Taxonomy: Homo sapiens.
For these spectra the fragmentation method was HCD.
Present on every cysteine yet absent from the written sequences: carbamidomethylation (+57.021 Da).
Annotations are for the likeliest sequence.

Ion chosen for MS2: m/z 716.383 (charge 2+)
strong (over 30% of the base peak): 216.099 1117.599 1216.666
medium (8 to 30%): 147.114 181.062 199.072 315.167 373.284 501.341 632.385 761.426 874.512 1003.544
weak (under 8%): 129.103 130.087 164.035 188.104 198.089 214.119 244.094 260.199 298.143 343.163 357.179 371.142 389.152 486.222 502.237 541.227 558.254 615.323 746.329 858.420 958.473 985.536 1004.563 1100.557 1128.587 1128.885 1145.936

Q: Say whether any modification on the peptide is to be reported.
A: Negative.

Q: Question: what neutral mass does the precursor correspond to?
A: 1430.751 Da, the result of (m/z minus 1.00728) times 2.

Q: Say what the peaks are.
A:
y1 147.11
y2 260.20
y3 373.28
y4 501.34
y5 632.39
y6 761.43
y7 874.51
y9 1117.60
y10 1216.67
b2 216.10
b3 315.17
b5 558.25
y1-H2O 129.10
y1-NH3 130.09
y8-H2O 985.54
b2-H2O 198.09
b2-NH3 199.07
b3-NH3 298.14
b5-NH3 541.23
a2 188.10
int. VN 214.12
int. NE 244.09
int. VNE 343.16
int. NEI 357.18
int. EMQ-H2O 371.14
int. EMQ 389.15
int. NEIE 486.22
int. IEMQ 502.24

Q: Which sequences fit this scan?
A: SQVNEIEMQLLK, 99%

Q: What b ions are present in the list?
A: b2, b3 and b5.

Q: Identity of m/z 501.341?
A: That peak, m/z 501.341, is y4: the last 4 residues (QLLK), charge 1+.

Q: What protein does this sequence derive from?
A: Uncharacterized protein CXorf38 (CXorf38, Q8TB03), residues 237 to 248.